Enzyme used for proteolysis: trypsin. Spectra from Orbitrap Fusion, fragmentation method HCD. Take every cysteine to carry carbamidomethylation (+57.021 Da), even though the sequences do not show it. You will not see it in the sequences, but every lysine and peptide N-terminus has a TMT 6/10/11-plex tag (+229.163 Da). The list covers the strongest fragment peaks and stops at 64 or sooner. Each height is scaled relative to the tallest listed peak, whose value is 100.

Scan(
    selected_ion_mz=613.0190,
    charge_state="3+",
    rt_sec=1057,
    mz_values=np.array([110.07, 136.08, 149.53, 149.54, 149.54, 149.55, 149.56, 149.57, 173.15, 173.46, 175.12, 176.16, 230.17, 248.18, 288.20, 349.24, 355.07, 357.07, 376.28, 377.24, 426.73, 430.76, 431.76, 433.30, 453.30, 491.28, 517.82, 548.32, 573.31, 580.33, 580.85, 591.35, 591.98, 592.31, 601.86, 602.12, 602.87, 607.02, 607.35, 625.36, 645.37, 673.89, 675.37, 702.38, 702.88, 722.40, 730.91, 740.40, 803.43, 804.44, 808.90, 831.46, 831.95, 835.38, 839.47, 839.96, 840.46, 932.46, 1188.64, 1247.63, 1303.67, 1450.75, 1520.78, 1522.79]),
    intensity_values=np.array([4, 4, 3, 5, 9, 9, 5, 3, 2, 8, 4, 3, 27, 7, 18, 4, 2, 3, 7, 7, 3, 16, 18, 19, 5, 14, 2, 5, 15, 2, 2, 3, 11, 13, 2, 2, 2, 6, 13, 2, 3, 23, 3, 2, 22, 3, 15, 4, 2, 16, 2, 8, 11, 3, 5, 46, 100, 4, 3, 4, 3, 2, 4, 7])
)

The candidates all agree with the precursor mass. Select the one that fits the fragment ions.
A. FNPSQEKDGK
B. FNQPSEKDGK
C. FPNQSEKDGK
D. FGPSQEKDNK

It's A: FNPSQEKDGK. Totals of matched b and y ions: 15 for A, 13 for B, 12 for C and 3 for D.

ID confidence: 99%
Fragment annotation: 230.17: cleaved tag, 349.24: a(1), 376.28: y(1), 377.24: b(1), 433.30: y(2), 453.30: y(4)^2+, 491.28: b(2), 517.82: y(5)^2+, 548.32: y(3), 607.02: precursor-H2O^3+, 607.35: precursor-NH3^3+, 625.36: y(7)^2+, 645.37: b(7)^2+, 673.89: y(8)^2+, 675.37: b(4), 702.88: b(8)^2+, 730.91: y(9)^2+, 803.43: b(5), 932.46: b(6)